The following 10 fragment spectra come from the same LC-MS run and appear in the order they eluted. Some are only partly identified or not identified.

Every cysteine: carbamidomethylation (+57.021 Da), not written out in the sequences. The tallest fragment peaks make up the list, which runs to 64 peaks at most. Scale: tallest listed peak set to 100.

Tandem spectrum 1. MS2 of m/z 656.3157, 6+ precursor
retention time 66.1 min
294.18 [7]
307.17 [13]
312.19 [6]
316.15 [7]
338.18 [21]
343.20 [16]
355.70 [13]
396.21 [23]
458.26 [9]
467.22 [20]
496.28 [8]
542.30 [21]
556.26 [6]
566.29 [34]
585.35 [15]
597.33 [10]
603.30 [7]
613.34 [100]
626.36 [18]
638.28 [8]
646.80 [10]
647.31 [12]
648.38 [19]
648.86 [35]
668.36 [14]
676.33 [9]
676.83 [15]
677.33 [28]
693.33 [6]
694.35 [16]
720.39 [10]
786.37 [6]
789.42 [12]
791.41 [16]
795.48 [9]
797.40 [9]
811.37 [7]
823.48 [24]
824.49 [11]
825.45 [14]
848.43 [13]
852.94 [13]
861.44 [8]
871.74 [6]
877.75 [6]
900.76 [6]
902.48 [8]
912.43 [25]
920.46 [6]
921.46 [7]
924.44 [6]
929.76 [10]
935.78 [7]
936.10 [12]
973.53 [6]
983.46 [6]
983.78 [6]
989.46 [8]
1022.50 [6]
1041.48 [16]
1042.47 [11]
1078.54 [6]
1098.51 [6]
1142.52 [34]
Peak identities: y2 +YR at 338.18 | y3 +E at 467.22 | y4 +V at 566.29 | y5 +Q at 694.35 | y6 +P at 791.41 | y6(2+) at 396.21 | y7 +G at 848.43 | b9 at 983.46 | b10 +D at 1098.51 | b20(3+) at 786.37 | b24(3+) at 935.78 | y5-NH3 at 677.33
Candidate peptides:
1. SSISRPPEEDLHPERPREDEPYTSYNGPQVEYR as its M+3 isotope, 75%
2. SSISRPPEEDLHPERPREDEPYTSYN[+0.9840]GPQVEYR as its M+2 isotope, 15%
A deamidated peptide is hard to tell from a heavier isotope of the unmodified one.
Source protein: Tight junction protein ZO-1 (NEMVEDRAFT_v1g242549, A7S398)

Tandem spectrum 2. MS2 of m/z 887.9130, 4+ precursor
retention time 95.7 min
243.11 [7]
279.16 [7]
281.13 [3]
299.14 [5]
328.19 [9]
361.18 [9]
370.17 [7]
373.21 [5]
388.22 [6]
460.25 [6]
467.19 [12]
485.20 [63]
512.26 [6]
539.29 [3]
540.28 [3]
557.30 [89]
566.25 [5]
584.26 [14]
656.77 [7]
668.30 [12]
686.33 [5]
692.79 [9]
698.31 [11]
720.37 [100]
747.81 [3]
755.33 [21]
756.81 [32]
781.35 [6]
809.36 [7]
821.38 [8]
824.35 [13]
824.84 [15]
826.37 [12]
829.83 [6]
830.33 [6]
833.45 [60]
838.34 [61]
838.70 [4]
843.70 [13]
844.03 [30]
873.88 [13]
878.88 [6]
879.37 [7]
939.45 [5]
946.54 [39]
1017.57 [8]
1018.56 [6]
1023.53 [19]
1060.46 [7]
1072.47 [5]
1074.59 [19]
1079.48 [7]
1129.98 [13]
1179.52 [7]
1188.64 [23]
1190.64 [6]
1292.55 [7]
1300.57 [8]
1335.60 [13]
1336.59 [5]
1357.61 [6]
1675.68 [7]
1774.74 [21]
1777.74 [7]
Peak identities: y3 +EGR at 361.18 | y4 +V at 460.25 | y5 +P at 557.30 | y5(2+) at 279.16 | y6 +Y at 720.37 | y7 +L at 833.45 | y8 +L at 946.54 | y9 +A at 1017.57 | y10 +G at 1074.59 | y11 +N at 1188.64 | b6 at 686.33 | b9 +CVD at 1060.46 | b11(2+) +HD at 656.77 | b13(2+) +AE at 756.81 | b14 +Y at 1675.68 | b14(2+) at 838.34 | b15 +V at 1774.74 | b20(2+) at 1072.47 | b21(2+) +D at 1129.98 | b22(2+) +V at 1179.52 | b24(3+) +NG at 843.70 | b25(2+) +A at 1300.57 | y5-H2O at 539.29 | y5-NH3 at 540.28 | b13-H2O(2+) at 747.81 | b14-NH3(2+) at 829.83 | b15-H2O(2+) at 878.88 | b15-NH3(2+) at 879.37 | internal NGA at 243.11 | internal PGSG at 299.14 | internal PGSGA at 370.17 | internal VDHD at 467.19 | internal PGSGAD at 485.20 | b14-NH3(2+)+i at 830.33 | b24(3+)+i at 844.03
Candidate peptides:
1. HSSQFVCVDHDAEYVPGSGADVNGALLYPVEGR as its M+3 isotope, 95%
2. HSSQFVCVDHDAEYVPGSGADVN[+0.9840]GALLYPVEGR as its M+2 isotope, 5%
A deamidated peptide is hard to tell from a heavier isotope of the unmodified one.
Formula: C154H229N43O52S; Explained intensity: 73%; Backbone bonds with an ion: 17 of 32; Source protein: Short-chain collagen C4 (NEMVEDRAFT_v1g134593, A7SVY3)

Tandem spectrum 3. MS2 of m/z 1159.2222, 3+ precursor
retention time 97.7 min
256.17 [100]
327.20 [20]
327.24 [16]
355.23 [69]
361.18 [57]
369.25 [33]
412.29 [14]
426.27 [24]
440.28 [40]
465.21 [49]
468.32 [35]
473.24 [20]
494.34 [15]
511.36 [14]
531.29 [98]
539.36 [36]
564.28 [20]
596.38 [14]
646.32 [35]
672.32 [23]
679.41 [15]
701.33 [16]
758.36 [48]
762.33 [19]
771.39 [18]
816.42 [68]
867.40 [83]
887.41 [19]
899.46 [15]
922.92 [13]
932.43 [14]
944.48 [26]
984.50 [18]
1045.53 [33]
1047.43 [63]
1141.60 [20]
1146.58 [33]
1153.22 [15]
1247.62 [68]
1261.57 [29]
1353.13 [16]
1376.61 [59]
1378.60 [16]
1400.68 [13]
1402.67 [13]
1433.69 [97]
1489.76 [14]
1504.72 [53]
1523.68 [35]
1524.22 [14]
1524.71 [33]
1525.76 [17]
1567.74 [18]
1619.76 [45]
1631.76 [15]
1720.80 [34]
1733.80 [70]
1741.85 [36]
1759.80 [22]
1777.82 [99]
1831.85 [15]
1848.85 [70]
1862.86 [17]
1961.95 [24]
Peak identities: y4 at 465.21 | y5 +V at 564.28 | y6 +H at 701.33 | y7 +G at 758.36 | y8 +E at 887.41 | y9 +C at 1047.43 | y11 +TI at 1261.57 | y12 +D at 1376.61 | y13 +F at 1523.68 | y13(2+) at 762.33 | y15 +PL at 1733.80 | y15(2+) at 867.40 | y16 +E at 1862.86 | y24(2+) at 1353.13 | y25(2+) +V at 1402.67 | y28(2+) +GAD at 1524.22 | y29(2+) +S at 1567.74 | b7 at 672.32 | b8 +V at 771.39 | b10 +NV at 984.50 | y16-H2O(2+) at 922.92 | precursor-H2O(3+) at 1153.22 | internal PLFD at 473.24 | y28(2+)+i at 1524.71
Candidate peptides:
1. LVESGADVNVKDTN[+0.9840]GIEPLFDTICEGHVSCAK, 75%
2. LVESGADVNVKDTNGIEPLFDTICEGHVSCAK as its M+1 isotope, 15%
A deamidated peptide is hard to tell from a heavier isotope of the unmodified one.
Source protein: Myotrophin (NEMVEDRAFT_v1g241764, A7RZH7)

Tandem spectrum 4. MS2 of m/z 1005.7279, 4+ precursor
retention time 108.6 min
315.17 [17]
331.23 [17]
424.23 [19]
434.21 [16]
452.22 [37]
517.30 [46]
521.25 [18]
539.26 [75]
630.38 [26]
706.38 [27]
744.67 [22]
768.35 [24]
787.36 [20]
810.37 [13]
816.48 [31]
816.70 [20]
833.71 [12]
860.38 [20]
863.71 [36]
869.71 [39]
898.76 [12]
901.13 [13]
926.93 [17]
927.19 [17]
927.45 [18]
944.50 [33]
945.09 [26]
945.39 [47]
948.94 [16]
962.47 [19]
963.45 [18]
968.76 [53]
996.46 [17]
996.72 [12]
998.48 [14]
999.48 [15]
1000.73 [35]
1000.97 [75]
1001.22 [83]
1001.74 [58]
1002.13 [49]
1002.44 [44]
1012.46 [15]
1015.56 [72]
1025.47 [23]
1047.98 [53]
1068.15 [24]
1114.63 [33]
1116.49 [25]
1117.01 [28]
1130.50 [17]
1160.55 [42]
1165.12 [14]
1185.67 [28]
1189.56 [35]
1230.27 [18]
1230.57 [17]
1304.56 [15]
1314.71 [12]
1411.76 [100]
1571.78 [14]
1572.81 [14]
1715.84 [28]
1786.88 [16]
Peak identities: y3 +LAK at 331.23 | y5 +GE at 517.30 | y6 +I at 630.38 | y9 +AQW at 1015.56 | y10 +V at 1114.63 | y11 +A at 1185.67 | y12 +E at 1314.71 | y13 +P at 1411.76 | y13(2+) at 706.38 | y14 +C at 1571.78 | y16 +GS at 1715.84 | y17 +A at 1786.88 | y18(2+) +H at 962.47 | y32(3+) at 1160.55 | y33(3+) +S at 1189.56 | b4 at 315.17 | b5 +H at 452.22 | b6 +S at 539.26 | b19(2+) at 1012.46 | b20(2+) +A at 1047.98 | b21(3+) +H at 744.67 | b22(3+) +A at 768.35 | b23(3+) +G at 787.36 | b25(3+) +SC at 869.71 | b27(3+) +PE at 945.09 | b28(3+) +A at 968.76 | b30(3+) +VA at 1025.47 | b31(3+) +Q at 1068.15 | b5-H2O at 434.21 | b6-H2O at 521.25 | a5 at 424.23 | precursor-H2O(4+) at 1000.73 | precursor-NH3(4+) at 1000.97 | precursor-NH3(4+)+i at 1001.22
Candidate peptides:
1. GGLSHSPQMEVSDREGENLAHAGSCPEAVAQWIGELAK as its M+2 isotope, 98%
Formula: C169H265N51O59S2; Explained intensity: 64%; Backbone bonds with an ion: 19 of 37; Source protein: SCP domain-containing protein (NEMVEDRAFT_v1g243143, A7S659)

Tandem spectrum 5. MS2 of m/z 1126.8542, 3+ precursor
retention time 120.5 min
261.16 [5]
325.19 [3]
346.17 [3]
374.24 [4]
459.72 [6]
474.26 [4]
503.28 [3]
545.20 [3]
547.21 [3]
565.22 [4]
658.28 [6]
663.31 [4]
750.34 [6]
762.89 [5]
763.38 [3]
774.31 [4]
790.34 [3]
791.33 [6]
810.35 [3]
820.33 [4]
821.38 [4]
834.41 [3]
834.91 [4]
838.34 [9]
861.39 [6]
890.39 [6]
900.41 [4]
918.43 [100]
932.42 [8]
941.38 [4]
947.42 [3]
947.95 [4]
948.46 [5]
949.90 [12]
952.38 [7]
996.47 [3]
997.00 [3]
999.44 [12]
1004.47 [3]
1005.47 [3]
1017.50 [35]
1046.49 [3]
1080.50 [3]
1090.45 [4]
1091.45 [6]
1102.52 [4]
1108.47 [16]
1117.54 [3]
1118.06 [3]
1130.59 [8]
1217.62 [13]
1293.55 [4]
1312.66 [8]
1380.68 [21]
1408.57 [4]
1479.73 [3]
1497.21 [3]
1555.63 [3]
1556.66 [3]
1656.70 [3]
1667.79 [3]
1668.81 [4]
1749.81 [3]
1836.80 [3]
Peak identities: y3 +GGK at 261.16 | y4 +L at 374.24 | y5 +E at 503.28 | y6 +C at 663.31 | y7 +S at 750.34 | y8 +A at 821.38 | y9 +P at 918.43 | y9(2+) at 459.72 | y10 +V at 1017.50 | y11 +I at 1130.59 | y12 +S at 1217.62 | y13 +Y at 1380.68 | y14 +V at 1479.73 | b6 at 565.22 | b8 +CI at 838.34 | b9 +N at 952.38 | b11 +GV at 1108.47 | b13 +GQ at 1293.55 | b14 +D at 1408.57 | b15 +F at 1555.63 | b16 +T at 1656.70 | y9-H2O at 900.41 | b6-H2O at 547.21 | b8-H2O at 820.33 | b11-H2O at 1090.45 | b11-NH3 at 1091.45 | a8 at 810.35 | internal PASCE at 545.20
Candidate peptides:
1. YGASGECINGVGQDFTNQVYSIVPASCELGGK as its M+1 isotope, 99%
Formula: C144H221N39O51S2; Explained intensity: 64%; Backbone bonds with an ion: 20 of 31; Source protein: VWFC domain-containing protein (NEMVEDRAFT_v1g203613, A7RXH8)

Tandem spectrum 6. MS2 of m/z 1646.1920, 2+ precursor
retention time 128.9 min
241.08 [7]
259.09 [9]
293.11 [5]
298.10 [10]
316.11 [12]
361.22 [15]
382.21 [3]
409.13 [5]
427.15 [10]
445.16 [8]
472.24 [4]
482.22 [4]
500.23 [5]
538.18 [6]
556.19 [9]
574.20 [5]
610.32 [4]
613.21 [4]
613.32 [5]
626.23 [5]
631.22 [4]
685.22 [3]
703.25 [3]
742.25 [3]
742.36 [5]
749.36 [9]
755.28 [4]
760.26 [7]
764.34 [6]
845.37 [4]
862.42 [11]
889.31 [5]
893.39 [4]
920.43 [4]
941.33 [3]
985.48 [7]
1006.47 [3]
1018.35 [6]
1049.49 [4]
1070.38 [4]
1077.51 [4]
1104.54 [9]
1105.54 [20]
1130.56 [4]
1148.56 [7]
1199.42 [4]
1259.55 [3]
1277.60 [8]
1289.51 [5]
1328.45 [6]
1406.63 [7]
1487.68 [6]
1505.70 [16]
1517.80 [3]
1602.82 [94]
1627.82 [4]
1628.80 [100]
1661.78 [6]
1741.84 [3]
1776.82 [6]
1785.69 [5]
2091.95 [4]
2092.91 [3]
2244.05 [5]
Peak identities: y5 at 626.23 | y6 +E at 755.28 | y8 +GE at 941.33 | y9 +E at 1070.38 | y10 +E at 1199.42 | y11 +E at 1328.45 | y16 at 1785.69 | b5 at 500.23 | b6 +L at 613.32 | b7 +E at 742.36 | b9 +KD at 985.48 | b10 +Y at 1148.56 | b11 +E at 1277.60 | b12 +E at 1406.63 | b13 +V at 1505.70 | b15 +GV at 1661.78 | b16 +D at 1776.82 | b19 +SVE at 2091.95 | y2-H2O at 293.11 | b5-H2O at 482.22 | b13-H2O at 1487.68 | b23-H2O(2+) at 1259.55 | a5 at 472.24 | internal EEG-H2O at 298.10 | internal EEG at 316.11 | internal EEEG at 445.16
Candidate peptides:
1. EDLAALEKDYEEVGVDSVEEEGEEEGEEY as its M+1 isotope, 90%
2. EDALALEKDYEEVGVDSVEEEGEEEGEEY as its M+1 isotope, 10%
The peaks leave doubt about the order of one residue pair.
Formula: C138H204N30O63; Explained intensity: 28%; Backbone bonds with an ion: 16 of 28

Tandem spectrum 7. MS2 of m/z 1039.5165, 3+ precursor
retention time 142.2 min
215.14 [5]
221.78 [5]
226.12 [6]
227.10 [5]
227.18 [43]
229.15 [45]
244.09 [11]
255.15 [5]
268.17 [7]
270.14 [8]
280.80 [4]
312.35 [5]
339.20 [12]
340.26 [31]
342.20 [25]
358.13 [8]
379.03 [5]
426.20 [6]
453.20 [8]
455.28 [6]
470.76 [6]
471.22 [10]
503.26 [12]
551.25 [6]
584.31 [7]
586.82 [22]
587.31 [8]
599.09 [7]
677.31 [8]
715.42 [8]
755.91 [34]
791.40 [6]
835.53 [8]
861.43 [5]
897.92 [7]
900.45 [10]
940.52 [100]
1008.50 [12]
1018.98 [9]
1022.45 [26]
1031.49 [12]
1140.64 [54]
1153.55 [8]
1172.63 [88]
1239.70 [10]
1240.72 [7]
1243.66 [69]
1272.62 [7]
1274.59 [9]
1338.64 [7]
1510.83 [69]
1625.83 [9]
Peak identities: y4 at 503.26 | y6 +LV at 715.42 | y8 +PQ at 940.52 | y8(2+) at 470.76 | y10 +SL at 1140.64 | y11 +V at 1239.70 | b2 +EN at 244.09 | b3 +N at 358.13 | b4 +I at 471.22 | b5 +I at 584.31 | b4-H2O at 453.20 | b8-NH3 at 900.45 | internal LPQ at 339.20
Candidate peptides:
1. ENNIIYAVYGDMGYSNAVSLPQLVQEAR as its M+2 isotope, 85%
Formula: C137H212N36O45S; Explained intensity: 28%; Backbone bonds with an ion: 9 of 27; Source protein: Purple acid phosphatase (NEMVEDRAFT_v1g208279, A7S863)

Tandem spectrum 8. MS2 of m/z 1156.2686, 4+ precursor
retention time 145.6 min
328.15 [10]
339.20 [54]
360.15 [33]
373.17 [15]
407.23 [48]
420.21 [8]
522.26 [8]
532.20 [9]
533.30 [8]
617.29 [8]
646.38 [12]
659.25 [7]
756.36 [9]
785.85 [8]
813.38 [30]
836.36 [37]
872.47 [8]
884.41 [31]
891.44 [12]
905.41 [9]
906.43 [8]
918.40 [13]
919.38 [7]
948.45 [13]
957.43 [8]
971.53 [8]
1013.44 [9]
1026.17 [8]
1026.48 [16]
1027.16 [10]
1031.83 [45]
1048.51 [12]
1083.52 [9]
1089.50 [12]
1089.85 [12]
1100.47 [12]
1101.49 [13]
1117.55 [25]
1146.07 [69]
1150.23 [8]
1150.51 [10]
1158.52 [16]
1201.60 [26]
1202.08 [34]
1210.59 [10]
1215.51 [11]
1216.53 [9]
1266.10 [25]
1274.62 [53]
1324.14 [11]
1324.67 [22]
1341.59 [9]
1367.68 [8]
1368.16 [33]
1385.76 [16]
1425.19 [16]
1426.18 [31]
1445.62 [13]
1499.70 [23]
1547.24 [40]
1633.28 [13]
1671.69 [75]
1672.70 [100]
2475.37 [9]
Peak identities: y3 +PYK at 407.23 | y4 +D at 522.26 | y6 +FS at 756.36 | y7 +G at 813.38 | y8 +A at 884.41 | y9 +E at 1013.44 | y10 +S at 1100.47 | y11 +D at 1215.51 | y13 +TE at 1445.62 | y15 +PE at 1671.69 | y15(2+) at 836.36 | b9-H2O at 957.43 | b20-NH3(2+) at 1150.51 | internal PET at 328.15 | internal PLQ at 339.20 | y15+i at 1672.70
Candidate peptides:
1. SVDEATSWVFDNM[+15.9949]HLPDINEPLQMYPETEDSEAGFSDPYK as its M+2 isotope, 35%
2. SVDEATSWVFDNMHLPDINEPLQM[+15.9949]YPETEDSEAGFSDPYK as its M+2 isotope, 35%
3. SVDEATSWVFDNMHLP[+15.9949]DINEPLQMYPETEDSEAGFSDPYK as its M+2 isotope, 5%
Same sequence; the site is what is uncertain.

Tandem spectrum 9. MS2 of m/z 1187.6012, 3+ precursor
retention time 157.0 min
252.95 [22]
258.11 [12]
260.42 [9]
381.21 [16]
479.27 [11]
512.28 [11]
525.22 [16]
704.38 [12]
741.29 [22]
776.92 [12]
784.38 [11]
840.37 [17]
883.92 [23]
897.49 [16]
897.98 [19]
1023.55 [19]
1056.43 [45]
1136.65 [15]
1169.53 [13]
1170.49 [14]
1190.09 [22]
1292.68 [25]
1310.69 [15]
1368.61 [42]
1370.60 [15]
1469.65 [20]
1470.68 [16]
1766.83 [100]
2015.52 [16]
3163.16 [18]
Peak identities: y4 at 525.22 | y6 +TD at 741.29 | y7 +V at 840.37 | y9 +TD at 1056.43 | y10 +I at 1169.53 | y12 +AQ at 1368.61 | y13 +T at 1469.65 | y16 +PSL at 1766.83 | y16(2+) at 883.92 | b10 at 1023.55 | b11 +L at 1136.65 | b13 +SS at 1310.69 | b13-H2O at 1292.68 | internal EQ at 258.11
Candidate peptides:
1. IPSLVNNLGDLSSLEQLPSLTAQITDVTDSCMK as its M+1 isotope, 90%
Formula: C151H255N39O55S2; Explained intensity: 62%; Backbone bonds with an ion: 11 of 32; Source protein: Uncharacterized protein (NEMVEDRAFT_v1g244297, A7SCG8)

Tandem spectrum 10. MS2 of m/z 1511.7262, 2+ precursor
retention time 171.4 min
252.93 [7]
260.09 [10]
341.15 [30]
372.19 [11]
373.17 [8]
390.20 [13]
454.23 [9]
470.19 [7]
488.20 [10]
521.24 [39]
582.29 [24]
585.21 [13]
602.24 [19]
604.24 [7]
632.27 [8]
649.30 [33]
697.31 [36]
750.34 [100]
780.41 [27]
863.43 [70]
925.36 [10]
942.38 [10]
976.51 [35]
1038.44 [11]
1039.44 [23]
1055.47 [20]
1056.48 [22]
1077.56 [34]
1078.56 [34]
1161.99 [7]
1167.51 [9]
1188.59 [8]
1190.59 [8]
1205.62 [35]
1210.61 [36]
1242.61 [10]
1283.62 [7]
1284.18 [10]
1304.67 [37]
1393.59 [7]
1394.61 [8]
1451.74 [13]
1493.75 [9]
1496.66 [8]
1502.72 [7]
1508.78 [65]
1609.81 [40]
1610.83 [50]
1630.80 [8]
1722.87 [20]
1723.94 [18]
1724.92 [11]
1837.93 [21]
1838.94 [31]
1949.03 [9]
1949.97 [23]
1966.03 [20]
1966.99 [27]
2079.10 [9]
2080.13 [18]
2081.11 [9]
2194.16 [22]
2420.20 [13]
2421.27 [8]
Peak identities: y3 +QDK at 390.20 | y4 +M at 521.24 | y5 +Q at 649.30 | y6 +T at 750.34 | y7 +L at 863.43 | y8 +L at 976.51 | y9 +T at 1077.56 | y10 +Q at 1205.62 | y11 +V at 1304.67 | y12 +F at 1451.74 | y13 +G at 1508.78 | y14 +T at 1609.81 | y16 +DL at 1837.93 | y17 +Q[+0.9840] at 1966.99 | y21 at 2420.20 | y21(2+) at 1210.61 | b3 +SGD at 260.09 | b5 +VE at 488.20 | b6 +N at 602.24 | b9 +PEN at 942.38 | b10 +L at 1055.47 | y3-H2O at 372.19 | y3-NH3 at 373.17 | y5-NH3 at 632.27 | y10-NH3 at 1188.59 | y17-NH3 at 1949.97 | b4-H2O at 341.15 | b5-H2O at 470.19 | b6-NH3 at 585.21 | b9-NH3 at 925.36 | b10-NH3 at 1038.44 | b13-H2O at 1394.61 | b14-NH3 at 1496.66 | precursor-NH3(2+) at 1502.72 | internal PENL at 454.23 | b10-NH3+i at 1039.44 | b10+i at 1056.48 | y9+i at 1078.56 | y16+i at 1838.94
Candidate peptides:
1. SGDVENPENLQ[+0.9840]DLTGFVQTLLTQMQDK as its M+1 isotope, 90%
Formula: C128H205N33O49S; Explained intensity: 72%; Backbone bonds with an ion: 18 of 26; Source protein: Heat shock factor-binding protein 1 (NEMVEDRAFT_v1g237320, A7SJY7)

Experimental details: The sample originates from Nematostella vectensis. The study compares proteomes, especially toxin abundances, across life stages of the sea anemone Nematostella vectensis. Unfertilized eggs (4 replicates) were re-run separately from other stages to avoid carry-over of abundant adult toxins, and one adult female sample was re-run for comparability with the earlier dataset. Enzymatic digestion was performed using trypsin. Peptides were fragmented with HCD and the spectra were recorded on Q Exactive.